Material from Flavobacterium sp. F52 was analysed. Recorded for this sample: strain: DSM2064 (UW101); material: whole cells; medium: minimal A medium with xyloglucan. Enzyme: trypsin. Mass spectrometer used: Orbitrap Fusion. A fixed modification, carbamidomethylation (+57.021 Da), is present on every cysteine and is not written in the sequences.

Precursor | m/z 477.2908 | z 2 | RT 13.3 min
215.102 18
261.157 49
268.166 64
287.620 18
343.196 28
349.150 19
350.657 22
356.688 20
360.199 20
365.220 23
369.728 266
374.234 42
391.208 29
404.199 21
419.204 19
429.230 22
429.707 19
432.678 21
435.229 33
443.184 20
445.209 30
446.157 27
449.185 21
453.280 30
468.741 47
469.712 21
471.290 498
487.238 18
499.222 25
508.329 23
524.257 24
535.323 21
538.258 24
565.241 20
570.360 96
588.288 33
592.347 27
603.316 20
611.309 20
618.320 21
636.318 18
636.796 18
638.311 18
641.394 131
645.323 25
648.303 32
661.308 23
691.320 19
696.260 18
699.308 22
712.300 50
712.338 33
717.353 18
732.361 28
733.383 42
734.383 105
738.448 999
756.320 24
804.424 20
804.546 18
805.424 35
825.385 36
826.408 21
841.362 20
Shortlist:
1. SKPAVPIGGK, almost certain
Modifications: none
Chemical formula: C43H76N12O12
Monoisotopic mass: 952.5706 Da
Mass error: -3.7 ppm
Explained intensity: 61%
Bonds covered: 6 of 9
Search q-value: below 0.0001
Precursor neutral mass: 952.567 Da
Labelled peaks:
y3	261.157
internal-PAV	268.166
internal-PAVP	365.220
y8^2	369.728
y4	374.234
y5	471.290
internal-PAVPIG	535.323
y6	570.360
y7	641.394
y8	738.448